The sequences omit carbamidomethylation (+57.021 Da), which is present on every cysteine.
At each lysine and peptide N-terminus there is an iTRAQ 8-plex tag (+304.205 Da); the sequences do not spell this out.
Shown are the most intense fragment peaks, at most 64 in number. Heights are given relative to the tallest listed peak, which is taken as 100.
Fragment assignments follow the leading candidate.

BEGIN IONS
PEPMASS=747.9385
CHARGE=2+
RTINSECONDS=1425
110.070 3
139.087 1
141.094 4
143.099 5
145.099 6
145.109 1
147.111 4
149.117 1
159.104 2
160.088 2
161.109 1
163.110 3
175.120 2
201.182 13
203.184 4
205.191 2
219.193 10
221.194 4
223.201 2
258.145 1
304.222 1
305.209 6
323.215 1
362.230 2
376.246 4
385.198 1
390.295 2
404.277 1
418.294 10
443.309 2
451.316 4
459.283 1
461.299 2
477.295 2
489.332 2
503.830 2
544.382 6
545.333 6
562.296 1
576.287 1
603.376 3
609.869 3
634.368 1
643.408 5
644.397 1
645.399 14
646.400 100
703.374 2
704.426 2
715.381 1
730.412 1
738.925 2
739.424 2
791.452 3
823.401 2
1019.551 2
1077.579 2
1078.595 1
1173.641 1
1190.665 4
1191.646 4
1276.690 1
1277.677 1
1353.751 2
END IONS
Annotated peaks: y1 451.32; y4 791.45; y7 1077.58; b1 418.29; b2 489.33; b3 603.38; b4 704.43; a1 390.30; parent-18^2 738.93; parent-17^2 739.42; tag ion 305.21
ID: LANTPENK
Conf.: low

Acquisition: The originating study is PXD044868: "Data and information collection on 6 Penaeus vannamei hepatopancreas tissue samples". The sample analysed here came from Penaeus vannamei. Sample conditions: material: hepatopancreas; treatment: white spot syndrome virus infection; time: 12 h post infection. The enzyme used for digestion was trypsin. Acquisition was done on Q Exactive HF.